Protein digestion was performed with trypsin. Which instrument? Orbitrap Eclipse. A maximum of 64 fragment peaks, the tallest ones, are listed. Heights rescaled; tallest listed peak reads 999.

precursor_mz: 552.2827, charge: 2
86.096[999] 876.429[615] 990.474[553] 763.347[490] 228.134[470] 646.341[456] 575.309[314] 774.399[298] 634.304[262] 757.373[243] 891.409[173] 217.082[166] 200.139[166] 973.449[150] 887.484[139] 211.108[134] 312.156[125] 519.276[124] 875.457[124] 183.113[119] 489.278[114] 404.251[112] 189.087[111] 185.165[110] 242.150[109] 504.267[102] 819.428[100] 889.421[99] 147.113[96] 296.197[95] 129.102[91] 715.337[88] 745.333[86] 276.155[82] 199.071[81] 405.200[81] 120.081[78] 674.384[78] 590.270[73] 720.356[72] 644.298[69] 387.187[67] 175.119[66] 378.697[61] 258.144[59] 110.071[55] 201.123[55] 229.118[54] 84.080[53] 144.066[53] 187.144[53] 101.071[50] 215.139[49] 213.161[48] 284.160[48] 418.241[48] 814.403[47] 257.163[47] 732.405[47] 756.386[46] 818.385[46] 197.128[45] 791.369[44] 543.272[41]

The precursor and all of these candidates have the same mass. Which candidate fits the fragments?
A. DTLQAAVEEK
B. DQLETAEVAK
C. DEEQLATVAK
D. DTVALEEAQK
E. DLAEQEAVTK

Option A, DTLQAAVEEK. Tally of matched b and y ions: 9 for A, 1 for B, 1 for C, 4 for D and 3 for E.

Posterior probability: 99%
Identified fragments: 84.080 [immonium K-17], 86.096 [immonium L/I], 101.071 [immonium Q], 129.102 [y1-18], 147.113 [y1], 189.087 [a2], 199.071 [b2-18], 217.082 [b2], 242.150 [int AAV], 258.144 [y2-18], 276.155 [y2], 312.156 [b3-18], 378.697 [y7-18^2], 387.187 [y3-18], 405.200 [y3], 504.267 [y4], 543.272 [p-18^2], 575.309 [y5], 646.341 [y6], 756.386 [y7-18], 757.373 [y7-17], 774.399 [y7], 887.484 [y8]